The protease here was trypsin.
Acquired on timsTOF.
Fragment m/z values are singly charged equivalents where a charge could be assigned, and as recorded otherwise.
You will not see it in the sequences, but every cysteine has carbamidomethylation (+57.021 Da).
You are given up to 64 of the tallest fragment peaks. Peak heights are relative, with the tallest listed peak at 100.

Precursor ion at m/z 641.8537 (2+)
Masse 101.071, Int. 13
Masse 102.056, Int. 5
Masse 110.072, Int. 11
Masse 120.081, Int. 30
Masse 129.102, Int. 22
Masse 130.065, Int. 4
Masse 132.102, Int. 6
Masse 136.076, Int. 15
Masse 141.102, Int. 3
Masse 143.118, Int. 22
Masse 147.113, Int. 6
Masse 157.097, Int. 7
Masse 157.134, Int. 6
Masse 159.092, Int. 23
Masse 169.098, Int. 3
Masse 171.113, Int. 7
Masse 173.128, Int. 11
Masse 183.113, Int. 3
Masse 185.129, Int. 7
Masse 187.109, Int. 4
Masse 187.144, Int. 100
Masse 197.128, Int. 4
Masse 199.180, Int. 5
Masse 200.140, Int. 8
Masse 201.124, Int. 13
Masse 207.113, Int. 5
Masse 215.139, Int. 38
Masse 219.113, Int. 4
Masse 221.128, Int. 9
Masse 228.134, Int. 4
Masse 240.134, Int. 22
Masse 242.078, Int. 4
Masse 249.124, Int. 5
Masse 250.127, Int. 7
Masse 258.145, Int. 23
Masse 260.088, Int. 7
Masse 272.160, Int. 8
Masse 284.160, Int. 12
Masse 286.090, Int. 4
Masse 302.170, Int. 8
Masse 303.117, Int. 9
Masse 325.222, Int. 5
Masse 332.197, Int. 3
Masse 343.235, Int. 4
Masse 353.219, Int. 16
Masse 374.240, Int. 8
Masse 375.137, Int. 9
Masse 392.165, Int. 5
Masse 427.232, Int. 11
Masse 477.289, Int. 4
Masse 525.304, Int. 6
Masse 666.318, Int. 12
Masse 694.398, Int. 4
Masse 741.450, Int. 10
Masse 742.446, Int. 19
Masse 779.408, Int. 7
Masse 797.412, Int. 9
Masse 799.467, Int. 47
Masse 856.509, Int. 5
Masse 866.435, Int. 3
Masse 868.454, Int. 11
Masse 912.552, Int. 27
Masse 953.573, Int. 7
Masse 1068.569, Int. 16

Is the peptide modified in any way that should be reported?
No modification to report.

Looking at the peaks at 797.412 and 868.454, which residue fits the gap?
The spacing of 71.042 matches alanine (A), whose residue mass is 71.037.

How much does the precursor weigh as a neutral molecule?
Subtract 1.00728 from the m/z and multiply the result by 2: 1281.693 Da.

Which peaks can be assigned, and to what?
101.07  Q immonium
102.06  E immonium
110.07  H immonium
132.10  y1
185.13  y2-18
187.14  a2
197.13  b2-18
215.14  b2
272.16  y3-18
284.16  b3-18
302.17  b3
427.23  y4
666.32  y6-18
779.41  y7-18
797.41  y7
868.45  y8
1068.57  y10

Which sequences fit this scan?
* TLSLALQEHSAL (prob. 99%)

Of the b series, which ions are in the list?
b2 and b3.

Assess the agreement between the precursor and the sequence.
Error in ppm: 0.0 (calculated m/z 641.8537).

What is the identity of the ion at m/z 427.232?
The peak at m/z 427.232 is assigned to y4, which represents the last 4 residues (HSAL), charge 1+.

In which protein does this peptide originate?
Protein disulfide-isomerase A2 (Pdia2, D3Z6P0), residues 54 to 65.